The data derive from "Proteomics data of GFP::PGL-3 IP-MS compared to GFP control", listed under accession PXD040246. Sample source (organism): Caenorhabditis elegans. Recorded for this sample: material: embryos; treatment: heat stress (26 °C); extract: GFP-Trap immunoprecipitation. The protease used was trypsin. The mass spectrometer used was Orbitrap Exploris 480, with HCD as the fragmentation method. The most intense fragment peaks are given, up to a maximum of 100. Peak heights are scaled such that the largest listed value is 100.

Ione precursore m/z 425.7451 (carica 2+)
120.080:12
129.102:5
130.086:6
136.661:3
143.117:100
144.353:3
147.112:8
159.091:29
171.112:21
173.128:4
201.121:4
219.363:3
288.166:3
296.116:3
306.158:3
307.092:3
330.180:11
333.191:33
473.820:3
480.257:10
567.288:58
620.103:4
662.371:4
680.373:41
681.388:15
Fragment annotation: a2 at 143.117; y4 at 567.288; y5 at 680.373; y2 at 333.191; immonium W at 159.091; b2 at 171.112; immonium F at 120.080; y3 at 480.257; y1 at 147.112; y1-NH3 at 130.086; y1-H2O at 129.102; int(IS) at 201.121; int(IS-CO) at 173.128
Ranking: {"GLISFWK": "secure"}
Chemical formula: C43H63N9O9
Intensity explained: 85%
Bond coverage: 5 of 6
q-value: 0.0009
Species: Caenorhabditis elegans